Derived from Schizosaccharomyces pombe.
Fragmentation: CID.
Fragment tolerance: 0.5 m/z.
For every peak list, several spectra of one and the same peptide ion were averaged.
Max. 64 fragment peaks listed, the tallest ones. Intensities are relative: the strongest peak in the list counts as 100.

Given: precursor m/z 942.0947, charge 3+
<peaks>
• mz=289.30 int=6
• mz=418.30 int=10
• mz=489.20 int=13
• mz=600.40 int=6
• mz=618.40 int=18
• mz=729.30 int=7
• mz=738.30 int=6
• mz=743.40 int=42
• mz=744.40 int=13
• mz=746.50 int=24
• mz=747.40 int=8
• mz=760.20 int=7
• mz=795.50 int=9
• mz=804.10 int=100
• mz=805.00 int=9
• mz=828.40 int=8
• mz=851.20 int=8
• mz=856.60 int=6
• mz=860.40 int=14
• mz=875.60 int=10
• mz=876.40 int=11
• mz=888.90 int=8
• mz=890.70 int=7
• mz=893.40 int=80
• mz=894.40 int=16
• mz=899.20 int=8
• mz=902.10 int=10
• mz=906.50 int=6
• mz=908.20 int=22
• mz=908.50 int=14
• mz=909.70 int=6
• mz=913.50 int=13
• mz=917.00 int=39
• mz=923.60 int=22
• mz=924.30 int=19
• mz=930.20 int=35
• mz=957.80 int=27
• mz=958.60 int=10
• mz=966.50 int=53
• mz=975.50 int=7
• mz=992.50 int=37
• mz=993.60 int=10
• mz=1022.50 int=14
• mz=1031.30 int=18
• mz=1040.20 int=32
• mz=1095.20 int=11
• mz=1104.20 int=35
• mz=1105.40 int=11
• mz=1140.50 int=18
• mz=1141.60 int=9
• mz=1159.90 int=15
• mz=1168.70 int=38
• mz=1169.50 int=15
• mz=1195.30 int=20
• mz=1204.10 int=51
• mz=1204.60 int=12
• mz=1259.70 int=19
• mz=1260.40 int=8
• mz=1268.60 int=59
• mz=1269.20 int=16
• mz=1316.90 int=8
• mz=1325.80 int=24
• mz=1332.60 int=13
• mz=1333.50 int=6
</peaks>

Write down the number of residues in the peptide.
The peptide is 24 residues long.

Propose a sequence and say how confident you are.
HPEEVSDEVFYGENSLVFQEAENR
Posterior probability: 99%
Alternatives: none found

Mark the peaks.
289.30 = y2; 418.30 = y3; 489.20 = y4; 618.40 = y5; 746.50 = y6; 893.40 = y7; 992.50 = y8; 828.40 = y14++; 902.10 = y15++; 923.60 = b8; 1022.50 = b9; 1332.60 = b11; 760.20 = b13++; 860.40 = b15++; 917.00 = b16++; 966.50 = b17++; 1040.20 = b18++; 1104.20 = b19++; 1168.70 = b20++; 1204.10 = b21++; 1268.60 = b22++; 1325.80 = b23++; 600.40 = y5-H2O; 729.30 = y6-NH3; 876.40 = y7-NH3; 975.50 = y8-NH3; 908.20 = b16-H2O++; 957.80 = b17-H2O++; 1031.30 = b18-H2O++; 1095.20 = b19-H2O++; 1159.90 = b20-H2O++; 1195.30 = b21-H2O++; 1259.70 = b22-H2O++; 1316.90 = b23-H2O++; 747.40 = y6 iso1; 894.40 = y7 iso1; 993.60 = y8 iso1; 1333.50 = b11 iso1

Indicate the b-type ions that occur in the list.
b8, b9, b11, b13, b15, b16, b17, b18, b19, b20, b21, b22 and b23.

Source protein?
Ornithine carbamoyltransferase, mitochondrial (arg3, P31317), residues 280 to 303.

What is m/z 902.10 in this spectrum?
m/z 902.10 = y15++; the last 15 residues (FYGENSLVFQEAENR), charge 2+.

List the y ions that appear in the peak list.
y2, y3, y4, y5, y6, y7, y8, y14 and y15.